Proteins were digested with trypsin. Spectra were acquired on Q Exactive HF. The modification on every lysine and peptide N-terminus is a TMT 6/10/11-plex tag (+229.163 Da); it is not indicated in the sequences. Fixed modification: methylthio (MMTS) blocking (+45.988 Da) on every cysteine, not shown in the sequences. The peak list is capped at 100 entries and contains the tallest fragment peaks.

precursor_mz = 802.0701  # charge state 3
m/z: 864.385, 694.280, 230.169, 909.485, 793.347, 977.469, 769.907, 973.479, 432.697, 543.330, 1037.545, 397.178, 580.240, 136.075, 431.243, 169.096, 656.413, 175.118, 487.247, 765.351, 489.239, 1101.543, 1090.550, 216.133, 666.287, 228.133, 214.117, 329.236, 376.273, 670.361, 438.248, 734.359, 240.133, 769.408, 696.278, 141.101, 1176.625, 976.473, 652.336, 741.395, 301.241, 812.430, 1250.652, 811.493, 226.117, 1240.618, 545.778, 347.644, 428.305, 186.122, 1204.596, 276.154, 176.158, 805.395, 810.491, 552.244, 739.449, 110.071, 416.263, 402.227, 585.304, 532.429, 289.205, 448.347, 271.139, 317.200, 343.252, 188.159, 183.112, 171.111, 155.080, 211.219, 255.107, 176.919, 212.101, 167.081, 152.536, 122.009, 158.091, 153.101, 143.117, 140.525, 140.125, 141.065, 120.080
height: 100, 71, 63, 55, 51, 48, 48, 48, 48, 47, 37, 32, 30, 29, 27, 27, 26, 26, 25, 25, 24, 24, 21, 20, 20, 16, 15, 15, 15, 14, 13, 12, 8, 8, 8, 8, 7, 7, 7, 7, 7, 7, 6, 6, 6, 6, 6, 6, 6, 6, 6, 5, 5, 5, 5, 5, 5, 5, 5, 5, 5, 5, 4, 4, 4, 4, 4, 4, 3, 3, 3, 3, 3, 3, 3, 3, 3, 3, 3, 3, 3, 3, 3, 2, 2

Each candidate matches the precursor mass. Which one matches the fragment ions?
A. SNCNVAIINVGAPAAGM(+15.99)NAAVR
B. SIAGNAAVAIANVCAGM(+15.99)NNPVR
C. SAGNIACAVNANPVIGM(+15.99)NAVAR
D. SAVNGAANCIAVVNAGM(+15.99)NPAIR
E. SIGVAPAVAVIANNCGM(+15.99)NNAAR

Pick A, SNCNVAIINVGAPAAGM(+15.99)NAAVR.

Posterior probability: 0.99
Peak labels:
m/z 864.385: b6
m/z 694.280: b4
m/z 230.169: cleaved tag
m/z 909.485: y10-CH4SO
m/z 793.347: b5
m/z 977.469: b7
m/z 973.479: y10
m/z 1037.545: y12-CH4SO
m/z 580.240: b3
m/z 431.243: b2
m/z 175.118: y1
m/z 487.247: y10(2+)
m/z 765.351: a5
m/z 1101.543: y12
m/z 1090.550: b8
m/z 666.287: a4
m/z 228.133: int. VGA
m/z 670.361: y7-CH4SO
m/z 734.359: y7
m/z 240.133: int. APA
m/z 741.395: y8-CH4SO
m/z 812.430: y9-CH4SO
m/z 1250.652: y14-CH4SO
m/z 226.117: int. GAP
m/z 1204.596: b9
m/z 805.395: y8
m/z 552.244: a3
m/z 416.263: y4
m/z 289.205: a1
m/z 271.139: int. NVG
m/z 317.200: b1
m/z 158.091: y1-NH3